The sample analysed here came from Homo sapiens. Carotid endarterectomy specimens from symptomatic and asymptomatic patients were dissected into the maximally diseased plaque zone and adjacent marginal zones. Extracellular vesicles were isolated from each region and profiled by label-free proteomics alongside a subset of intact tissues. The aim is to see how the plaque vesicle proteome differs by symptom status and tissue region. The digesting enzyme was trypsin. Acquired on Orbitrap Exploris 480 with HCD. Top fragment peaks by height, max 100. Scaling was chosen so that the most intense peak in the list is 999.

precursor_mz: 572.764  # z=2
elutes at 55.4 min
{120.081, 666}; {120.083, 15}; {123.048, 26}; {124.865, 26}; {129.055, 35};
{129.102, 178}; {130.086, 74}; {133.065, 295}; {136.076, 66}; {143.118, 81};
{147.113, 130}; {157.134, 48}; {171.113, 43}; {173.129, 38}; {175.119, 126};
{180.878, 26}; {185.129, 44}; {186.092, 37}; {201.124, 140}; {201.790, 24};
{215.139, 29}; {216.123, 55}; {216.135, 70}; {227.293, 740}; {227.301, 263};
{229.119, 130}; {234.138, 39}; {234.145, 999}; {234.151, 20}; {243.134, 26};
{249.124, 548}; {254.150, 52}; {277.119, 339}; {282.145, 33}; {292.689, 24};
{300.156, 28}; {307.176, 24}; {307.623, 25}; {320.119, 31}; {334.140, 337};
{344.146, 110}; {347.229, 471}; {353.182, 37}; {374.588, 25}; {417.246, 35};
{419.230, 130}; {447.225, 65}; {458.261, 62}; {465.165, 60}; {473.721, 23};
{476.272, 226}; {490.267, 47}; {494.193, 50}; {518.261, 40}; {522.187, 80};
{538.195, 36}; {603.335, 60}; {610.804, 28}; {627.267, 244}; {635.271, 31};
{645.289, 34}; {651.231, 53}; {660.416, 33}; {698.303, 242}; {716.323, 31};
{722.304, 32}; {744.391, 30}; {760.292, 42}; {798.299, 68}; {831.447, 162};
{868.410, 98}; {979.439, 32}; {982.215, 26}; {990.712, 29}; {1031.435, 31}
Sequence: FEGIAC[+47.9847]EISK
Conf.: strong, 90%
Mods: trioxidation on C6
Calculated monoisotopic mass: 1143.5118 Da
Matched intensity: 65%
Bond coverage: 8 of 9
Protein match: Complement component C9 (C9, P02748)
Protein positions: 534-543
Protein's organism: Homo sapiens
Assigned peaks: 120.081 -> immonium F | 129.102 -> y1-18 | 130.086 -> y1-17 | 143.118 -> GI-28 internal | 147.113 -> y1 | 157.134 -> IA-28 internal | 171.113 -> GI internal | 173.129 -> IS-28 internal | 185.129 -> IA internal | 201.124 -> IS internal | 215.139 -> EI-28 internal | 216.135 -> y2-18 | 234.145 -> y2 | 243.134 -> EI internal | 249.124 -> a2 | 277.119 -> b2 | 282.145 -> EGI-18 internal | 300.156 -> EGI internal | 334.140 -> b3 | 347.229 -> y3 | 419.230 -> a4 | 447.225 -> b4 | 458.261 -> y4-18 | 465.165 -> IAC[+47.9847]E internal | 476.272 -> y4 | 490.267 -> a5 | 518.261 -> b5 | 627.267 -> y5 | 698.303 -> y6 | 798.299 -> b7 | 868.410 -> y8 | 979.439 -> y9-18